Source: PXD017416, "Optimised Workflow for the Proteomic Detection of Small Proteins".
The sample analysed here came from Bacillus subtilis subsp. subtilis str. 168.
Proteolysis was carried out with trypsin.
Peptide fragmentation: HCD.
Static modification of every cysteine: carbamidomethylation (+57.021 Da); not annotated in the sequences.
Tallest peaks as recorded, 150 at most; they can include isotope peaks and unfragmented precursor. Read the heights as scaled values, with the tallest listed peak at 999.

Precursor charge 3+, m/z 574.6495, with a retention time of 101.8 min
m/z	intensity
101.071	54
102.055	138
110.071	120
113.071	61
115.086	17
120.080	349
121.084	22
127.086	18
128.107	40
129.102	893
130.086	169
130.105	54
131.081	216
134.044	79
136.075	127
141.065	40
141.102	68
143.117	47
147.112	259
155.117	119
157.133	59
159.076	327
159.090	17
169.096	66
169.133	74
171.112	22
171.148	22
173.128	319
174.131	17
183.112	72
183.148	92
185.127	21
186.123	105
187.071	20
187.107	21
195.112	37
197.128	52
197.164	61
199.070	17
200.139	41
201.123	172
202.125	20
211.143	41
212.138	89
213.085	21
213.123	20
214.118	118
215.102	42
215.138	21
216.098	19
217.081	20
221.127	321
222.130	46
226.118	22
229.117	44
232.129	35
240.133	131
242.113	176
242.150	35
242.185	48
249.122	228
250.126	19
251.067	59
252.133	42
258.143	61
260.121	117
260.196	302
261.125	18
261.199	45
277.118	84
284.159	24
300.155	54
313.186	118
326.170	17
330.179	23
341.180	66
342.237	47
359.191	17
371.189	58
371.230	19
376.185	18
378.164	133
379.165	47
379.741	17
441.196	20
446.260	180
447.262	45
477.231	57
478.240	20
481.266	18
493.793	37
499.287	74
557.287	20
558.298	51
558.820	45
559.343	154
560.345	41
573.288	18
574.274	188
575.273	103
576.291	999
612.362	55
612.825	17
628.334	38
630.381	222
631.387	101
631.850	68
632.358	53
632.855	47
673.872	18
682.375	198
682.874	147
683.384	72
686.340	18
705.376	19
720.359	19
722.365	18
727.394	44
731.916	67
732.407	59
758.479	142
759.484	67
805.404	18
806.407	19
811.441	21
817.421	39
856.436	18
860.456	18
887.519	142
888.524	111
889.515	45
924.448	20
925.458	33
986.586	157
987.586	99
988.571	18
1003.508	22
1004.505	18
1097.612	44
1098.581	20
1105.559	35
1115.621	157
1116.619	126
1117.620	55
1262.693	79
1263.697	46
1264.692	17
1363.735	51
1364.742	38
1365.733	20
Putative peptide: TGTVTFEVEKAIGEIK - 0.99
Chemical formula: C77H128N18O26
Monoisotopic mass: 1720.9247 Da
Mass error: +1.1 ppm
Bond coverage: 13 of 15
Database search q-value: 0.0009
From protein: Large ribosomal subunit protein uL1 (rplA, Q06797)
Taxon: Bacillus subtilis
Neutral mass: 1720.927 Da
Stretches of unproven order: T1-G2, G13-E14
Peak identities: immonium E at 102.055, immonium F at 120.080, immonium F iso1 at 121.084, y1-H2O at 129.102, y1-NH3 at 130.086, y1-H2O iso1 at 130.105, a2 at 131.081, b2-H2O at 141.065, y1 at 147.112, b2 at 159.076, a3 at 232.129, internal GTV-H2O at 240.133, b3-H2O at 242.113, internal AIG at 242.150, y2-H2O at 242.185, internal GTV at 258.143, b3 at 260.121, y2 at 260.196, b3 iso1 at 261.125, y2 iso1 at 261.199, internal IGE at 300.155, b4-H2O at 341.180, b4 at 359.191, internal AIGE at 371.189, y3-H2O at 371.230, internal FEV at 376.185, internal TFE at 378.164, internal TFE iso1 at 379.165, y7^2 at 379.741, y4 at 446.260, y4 iso1 at 447.262, internal VTFE at 477.231, y9^2 at 493.793, y5 at 559.343, y5 iso1 at 560.345, y6 at 630.381, y6 iso1 at 631.387, y11^2 at 631.850, y11^2 iso1 at 632.358, y11^2 iso2 at 632.855, y12^2 at 682.375, y12^2 iso1 at 682.874, y13^2 at 731.916, y7 at 758.479, y7 iso1 at 759.484, y8 at 887.519, y8 iso1 at 888.524, y9 at 986.586, y9 iso1 at 987.586, y10-H2O at 1097.612, y10 at 1115.621, y10 iso1 at 1116.619, y10 iso2 at 1117.620, y11 at 1262.693, y11 iso1 at 1263.697, y11 iso2 at 1264.692, y12 at 1363.735, y12 iso1 at 1364.742